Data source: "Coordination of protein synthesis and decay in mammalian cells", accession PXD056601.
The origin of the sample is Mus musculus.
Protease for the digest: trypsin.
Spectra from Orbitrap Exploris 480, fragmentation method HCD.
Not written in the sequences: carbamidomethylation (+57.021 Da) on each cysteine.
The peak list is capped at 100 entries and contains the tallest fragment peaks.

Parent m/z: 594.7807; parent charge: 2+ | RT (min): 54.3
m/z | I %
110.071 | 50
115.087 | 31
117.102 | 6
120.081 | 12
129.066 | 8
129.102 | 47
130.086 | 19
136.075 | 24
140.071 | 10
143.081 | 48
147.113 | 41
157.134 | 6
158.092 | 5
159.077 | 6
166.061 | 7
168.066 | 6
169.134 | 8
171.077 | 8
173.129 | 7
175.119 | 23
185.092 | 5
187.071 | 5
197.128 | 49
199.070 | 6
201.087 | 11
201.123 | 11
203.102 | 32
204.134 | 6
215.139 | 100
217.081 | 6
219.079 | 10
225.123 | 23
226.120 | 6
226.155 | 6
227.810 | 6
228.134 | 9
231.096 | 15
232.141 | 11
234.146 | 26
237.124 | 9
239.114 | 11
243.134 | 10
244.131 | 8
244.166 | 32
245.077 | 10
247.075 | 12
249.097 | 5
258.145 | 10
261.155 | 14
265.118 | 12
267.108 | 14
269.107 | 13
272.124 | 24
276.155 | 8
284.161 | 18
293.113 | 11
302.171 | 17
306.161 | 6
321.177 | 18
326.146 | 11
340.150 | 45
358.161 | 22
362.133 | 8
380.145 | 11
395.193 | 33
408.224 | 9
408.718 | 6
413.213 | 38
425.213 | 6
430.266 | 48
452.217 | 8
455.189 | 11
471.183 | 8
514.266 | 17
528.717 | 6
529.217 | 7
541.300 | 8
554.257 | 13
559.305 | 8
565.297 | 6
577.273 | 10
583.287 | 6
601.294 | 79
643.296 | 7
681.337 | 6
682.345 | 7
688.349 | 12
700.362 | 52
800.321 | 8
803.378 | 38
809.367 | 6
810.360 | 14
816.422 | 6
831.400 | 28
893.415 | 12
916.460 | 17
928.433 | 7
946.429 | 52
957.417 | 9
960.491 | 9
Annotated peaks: 110.071 Imm-H; 129.102 y1-H2O; 130.086 y1-NH3; 147.113 y1; 215.139 a2; 225.123 b2-H2O; 243.134 b2; 258.145 y2-H2O; 276.155 y2; 326.146 STH internal; 340.150 b3-H2O; 358.161 b3; 413.213 y3; 425.213 VSTH internal; 455.189 STHE internal; 514.266 y4; 583.287 y5-H2O; 601.294 y5; 682.345 y6-H2O; 700.362 y6; 831.400 y7; 946.429 y8
Sequence: ELDMVSTHEK (prob. 99%)
Modifications: none
Formula: C49H81N13O19S
Monoisotopic mass: 1187.5492 Da
Matched intensity: 40%
Source protein: DNA primase small subunit (Prim1, P20664)
Species: Mus musculus
Measured neutral mass: 1187.547 Da
Apparently also in the isolation window: TEM[+15.9949]EDLMSSK (2+, m/z 593.75): 231.096 b2; 234.146 y2; 321.177 y3; 452.217 y4; 565.297 y5; 809.367 y7